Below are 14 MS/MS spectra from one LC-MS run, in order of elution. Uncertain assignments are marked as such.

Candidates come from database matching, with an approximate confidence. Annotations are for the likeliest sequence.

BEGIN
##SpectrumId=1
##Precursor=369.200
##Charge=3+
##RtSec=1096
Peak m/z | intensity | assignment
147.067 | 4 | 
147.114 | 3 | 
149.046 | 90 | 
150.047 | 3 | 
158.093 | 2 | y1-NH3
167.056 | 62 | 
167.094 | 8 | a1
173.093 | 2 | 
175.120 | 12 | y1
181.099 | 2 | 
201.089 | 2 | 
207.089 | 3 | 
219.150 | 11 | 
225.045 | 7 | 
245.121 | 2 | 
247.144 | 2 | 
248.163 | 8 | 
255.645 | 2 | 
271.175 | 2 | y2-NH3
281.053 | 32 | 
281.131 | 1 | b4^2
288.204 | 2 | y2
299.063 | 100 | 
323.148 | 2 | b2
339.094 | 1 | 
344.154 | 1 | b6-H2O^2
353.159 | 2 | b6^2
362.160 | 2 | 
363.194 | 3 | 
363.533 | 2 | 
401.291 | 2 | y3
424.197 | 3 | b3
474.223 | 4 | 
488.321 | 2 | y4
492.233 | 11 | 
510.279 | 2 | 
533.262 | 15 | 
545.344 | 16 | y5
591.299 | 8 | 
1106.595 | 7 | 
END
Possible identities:
  H[Carbamidomethyl]QTHGSLLR | 20%
  [Carbamidomethyl]-HQTHGSLLR | 20%

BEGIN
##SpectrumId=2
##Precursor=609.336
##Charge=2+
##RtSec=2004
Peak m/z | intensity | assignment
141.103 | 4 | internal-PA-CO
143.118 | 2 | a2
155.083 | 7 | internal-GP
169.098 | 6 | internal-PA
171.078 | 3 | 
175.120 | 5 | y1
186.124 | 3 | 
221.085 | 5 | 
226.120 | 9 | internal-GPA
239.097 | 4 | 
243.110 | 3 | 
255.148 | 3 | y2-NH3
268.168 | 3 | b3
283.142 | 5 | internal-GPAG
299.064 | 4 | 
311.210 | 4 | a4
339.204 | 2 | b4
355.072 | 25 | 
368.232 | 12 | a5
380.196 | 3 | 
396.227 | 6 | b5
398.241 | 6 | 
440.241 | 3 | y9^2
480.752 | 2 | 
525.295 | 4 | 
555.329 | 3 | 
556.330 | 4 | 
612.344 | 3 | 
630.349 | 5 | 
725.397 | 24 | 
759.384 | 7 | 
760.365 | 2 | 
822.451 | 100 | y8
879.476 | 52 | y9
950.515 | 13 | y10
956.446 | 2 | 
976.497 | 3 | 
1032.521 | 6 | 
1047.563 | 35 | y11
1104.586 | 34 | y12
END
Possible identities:
  LGPAGT[Formyl]PGLPGPR | 30%

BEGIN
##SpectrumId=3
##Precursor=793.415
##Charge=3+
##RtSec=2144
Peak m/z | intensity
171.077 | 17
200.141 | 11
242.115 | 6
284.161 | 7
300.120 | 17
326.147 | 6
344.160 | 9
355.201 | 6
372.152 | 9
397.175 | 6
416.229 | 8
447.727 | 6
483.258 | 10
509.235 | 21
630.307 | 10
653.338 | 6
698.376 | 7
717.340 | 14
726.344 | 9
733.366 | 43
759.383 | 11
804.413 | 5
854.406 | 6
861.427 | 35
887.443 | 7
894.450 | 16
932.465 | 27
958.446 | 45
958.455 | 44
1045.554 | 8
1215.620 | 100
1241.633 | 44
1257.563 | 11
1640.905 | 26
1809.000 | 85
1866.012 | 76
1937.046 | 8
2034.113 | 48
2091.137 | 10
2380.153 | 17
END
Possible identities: not identified

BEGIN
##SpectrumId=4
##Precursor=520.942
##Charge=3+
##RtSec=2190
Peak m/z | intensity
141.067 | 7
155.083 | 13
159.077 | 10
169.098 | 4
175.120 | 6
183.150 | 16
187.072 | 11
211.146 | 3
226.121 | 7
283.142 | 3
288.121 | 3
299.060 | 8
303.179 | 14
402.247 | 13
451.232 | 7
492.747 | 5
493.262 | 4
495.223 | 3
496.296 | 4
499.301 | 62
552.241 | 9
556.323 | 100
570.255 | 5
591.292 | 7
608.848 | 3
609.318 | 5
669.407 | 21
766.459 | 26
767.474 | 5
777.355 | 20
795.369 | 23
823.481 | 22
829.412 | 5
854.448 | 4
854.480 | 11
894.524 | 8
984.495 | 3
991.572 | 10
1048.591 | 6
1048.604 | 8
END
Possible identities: unassigned

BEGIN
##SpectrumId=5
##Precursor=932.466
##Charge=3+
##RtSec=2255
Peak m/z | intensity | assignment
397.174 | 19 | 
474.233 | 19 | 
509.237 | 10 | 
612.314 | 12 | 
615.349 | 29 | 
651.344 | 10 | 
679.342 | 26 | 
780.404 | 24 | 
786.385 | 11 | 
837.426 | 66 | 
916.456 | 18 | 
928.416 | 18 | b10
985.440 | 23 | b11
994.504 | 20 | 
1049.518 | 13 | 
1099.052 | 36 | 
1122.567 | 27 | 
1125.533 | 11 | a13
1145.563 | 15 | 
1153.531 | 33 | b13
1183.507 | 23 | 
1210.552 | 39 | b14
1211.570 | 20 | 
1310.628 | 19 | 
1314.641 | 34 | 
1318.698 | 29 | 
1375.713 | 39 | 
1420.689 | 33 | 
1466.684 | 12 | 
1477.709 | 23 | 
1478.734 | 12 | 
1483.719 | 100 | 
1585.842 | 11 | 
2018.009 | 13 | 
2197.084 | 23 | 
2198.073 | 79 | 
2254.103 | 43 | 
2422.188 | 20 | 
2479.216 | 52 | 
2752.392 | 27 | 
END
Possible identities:
  SGDRGETGPAGPAGPVGPVGARGPAGP[Oxidation]QGPR | 10%
  SGDRGETGPAGPAGPVGPVGARGPAGPQGP[Oxidation]R | 10%
  SGDRGETGPAGPAGPVGPVGARGP[Oxidation]AGPQGPR | 5%
  SGDRGETGPAGPAGP[Oxidation]VGPVGARGPAGPQGPR | 5%

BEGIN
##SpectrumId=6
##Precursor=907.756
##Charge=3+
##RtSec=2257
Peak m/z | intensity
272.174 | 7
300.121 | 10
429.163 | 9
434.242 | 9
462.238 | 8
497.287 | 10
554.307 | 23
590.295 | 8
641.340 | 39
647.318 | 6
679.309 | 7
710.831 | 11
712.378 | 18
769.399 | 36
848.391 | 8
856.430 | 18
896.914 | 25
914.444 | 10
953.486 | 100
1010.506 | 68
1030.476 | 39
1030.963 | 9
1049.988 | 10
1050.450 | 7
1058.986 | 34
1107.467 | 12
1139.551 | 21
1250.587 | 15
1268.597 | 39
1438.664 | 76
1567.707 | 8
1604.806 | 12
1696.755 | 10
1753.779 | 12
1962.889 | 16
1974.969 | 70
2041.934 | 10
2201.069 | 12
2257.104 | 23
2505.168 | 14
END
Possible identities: none found

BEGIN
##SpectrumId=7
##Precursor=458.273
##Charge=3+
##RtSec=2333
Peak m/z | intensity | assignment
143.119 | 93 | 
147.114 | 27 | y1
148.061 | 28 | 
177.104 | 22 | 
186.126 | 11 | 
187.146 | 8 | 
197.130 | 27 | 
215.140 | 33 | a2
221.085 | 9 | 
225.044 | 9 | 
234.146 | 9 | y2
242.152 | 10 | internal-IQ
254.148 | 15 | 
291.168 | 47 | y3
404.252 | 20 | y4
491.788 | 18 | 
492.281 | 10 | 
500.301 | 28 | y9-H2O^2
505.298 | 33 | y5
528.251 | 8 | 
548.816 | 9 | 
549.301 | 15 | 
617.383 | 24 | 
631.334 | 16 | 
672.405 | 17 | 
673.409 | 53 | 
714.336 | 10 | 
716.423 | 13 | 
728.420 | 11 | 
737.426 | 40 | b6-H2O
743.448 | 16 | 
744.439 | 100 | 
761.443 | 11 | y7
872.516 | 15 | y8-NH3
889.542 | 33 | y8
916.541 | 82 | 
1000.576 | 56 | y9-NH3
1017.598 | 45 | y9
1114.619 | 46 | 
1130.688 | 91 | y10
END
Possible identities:
  ELIQKE[Methyl]LTIGSK | 75%
  ELIQK[Methyl]ELTIGSK | 15%

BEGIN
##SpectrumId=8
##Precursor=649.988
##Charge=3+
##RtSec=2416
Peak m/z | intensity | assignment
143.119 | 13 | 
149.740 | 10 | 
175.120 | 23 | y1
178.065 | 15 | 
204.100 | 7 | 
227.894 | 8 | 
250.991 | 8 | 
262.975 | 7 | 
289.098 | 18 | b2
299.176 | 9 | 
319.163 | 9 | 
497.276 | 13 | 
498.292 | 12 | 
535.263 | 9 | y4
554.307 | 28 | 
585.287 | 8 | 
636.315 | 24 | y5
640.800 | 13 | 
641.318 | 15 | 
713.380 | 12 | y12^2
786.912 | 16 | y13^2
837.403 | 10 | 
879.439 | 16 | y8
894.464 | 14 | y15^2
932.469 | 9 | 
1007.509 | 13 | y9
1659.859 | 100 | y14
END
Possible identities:
  C[Carbamidomethyl]QSFYK[Methyl]LQGSVTVTC[Carbamidomethyl]R | 85%
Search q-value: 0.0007

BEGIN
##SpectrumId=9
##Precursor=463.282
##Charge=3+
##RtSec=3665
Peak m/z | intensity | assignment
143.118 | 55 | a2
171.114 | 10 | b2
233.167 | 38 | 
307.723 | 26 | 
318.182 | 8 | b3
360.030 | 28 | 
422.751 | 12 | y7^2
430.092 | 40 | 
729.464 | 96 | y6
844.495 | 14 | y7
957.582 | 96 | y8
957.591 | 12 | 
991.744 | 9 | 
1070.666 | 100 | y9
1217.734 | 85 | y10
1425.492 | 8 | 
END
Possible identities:
  GLFIIDD[Methyl]K[Methyl]GILR | 55%
  GLFIIDDK[Methyl]GILR[Methyl] | 30%

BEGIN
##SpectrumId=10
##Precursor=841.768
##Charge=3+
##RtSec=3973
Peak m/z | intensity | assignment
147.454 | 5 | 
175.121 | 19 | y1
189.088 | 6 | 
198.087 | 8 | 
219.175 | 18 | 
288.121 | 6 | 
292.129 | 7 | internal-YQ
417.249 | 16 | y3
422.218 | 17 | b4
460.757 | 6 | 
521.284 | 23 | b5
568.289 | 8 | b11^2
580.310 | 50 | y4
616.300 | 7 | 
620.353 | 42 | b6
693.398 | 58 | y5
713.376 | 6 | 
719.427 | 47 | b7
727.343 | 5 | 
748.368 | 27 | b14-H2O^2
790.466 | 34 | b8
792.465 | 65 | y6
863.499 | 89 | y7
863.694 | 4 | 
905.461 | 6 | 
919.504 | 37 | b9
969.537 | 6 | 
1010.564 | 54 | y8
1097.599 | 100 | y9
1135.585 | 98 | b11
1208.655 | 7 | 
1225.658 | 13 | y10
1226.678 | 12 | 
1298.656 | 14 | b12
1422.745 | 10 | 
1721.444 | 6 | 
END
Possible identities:
  GAVH[Carbamidomethyl]VVVAETDYQSFAVLYLER | 45%
  [Carbamidomethyl]-GAVHVVVAETDYQSFAVLYLER | 20%

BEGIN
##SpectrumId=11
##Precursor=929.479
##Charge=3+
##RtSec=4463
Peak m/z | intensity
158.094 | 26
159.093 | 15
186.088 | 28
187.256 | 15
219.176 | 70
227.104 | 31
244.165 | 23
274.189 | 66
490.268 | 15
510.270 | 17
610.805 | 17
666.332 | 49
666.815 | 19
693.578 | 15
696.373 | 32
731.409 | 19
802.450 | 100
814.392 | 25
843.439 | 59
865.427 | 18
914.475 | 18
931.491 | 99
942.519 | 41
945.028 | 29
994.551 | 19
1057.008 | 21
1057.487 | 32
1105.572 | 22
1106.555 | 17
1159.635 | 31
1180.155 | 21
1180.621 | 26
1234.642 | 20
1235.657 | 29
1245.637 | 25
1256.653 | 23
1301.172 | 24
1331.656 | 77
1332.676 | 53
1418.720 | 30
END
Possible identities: unassigned

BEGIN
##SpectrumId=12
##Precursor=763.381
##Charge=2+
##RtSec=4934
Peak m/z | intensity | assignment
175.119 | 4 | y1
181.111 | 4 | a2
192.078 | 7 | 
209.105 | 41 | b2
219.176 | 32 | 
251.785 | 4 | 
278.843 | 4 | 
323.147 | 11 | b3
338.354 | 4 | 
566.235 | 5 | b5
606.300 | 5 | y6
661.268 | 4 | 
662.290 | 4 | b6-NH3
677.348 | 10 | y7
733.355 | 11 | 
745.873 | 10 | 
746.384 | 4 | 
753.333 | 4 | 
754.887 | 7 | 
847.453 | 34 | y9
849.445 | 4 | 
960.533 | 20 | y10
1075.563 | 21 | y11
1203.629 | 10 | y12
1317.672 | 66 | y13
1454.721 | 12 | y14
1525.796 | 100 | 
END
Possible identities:
  AHNQDLGLAGSCLAR | 99%
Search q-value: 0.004

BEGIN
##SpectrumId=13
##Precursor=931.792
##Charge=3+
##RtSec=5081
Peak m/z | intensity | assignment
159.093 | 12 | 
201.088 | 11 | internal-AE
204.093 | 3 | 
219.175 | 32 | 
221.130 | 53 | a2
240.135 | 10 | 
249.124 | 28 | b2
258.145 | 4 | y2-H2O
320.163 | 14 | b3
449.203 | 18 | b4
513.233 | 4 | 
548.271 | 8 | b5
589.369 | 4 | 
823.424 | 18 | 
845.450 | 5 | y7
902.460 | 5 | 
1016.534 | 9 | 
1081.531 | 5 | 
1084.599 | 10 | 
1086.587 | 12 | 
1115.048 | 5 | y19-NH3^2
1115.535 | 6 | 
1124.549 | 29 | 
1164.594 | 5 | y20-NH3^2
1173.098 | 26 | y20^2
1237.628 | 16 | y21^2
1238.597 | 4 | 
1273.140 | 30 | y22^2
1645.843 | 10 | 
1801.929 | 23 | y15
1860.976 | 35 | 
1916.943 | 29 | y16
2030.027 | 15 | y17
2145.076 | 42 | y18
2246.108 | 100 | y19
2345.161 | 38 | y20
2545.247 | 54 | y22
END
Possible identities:
  TFAEVTDLDNEVNNMLK[Methyl]QLQEAEK | 30%
  TFAEVTDLDNE[Methyl]VNNMLKQLQEAEK | 5%

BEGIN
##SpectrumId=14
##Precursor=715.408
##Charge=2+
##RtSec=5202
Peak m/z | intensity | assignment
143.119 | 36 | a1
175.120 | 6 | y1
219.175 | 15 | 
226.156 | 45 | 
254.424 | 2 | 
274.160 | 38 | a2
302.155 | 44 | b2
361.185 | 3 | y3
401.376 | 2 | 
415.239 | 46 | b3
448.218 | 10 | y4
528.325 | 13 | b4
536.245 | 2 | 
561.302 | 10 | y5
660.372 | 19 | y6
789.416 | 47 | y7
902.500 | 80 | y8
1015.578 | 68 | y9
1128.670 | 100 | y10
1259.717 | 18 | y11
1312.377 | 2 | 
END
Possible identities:
  [Carbamidomethyl]-LMLLLEVISGER | 85%
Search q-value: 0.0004

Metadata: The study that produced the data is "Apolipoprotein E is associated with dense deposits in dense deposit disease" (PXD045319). The analysed material came from Homo sapiens. Digestion protease: trypsin.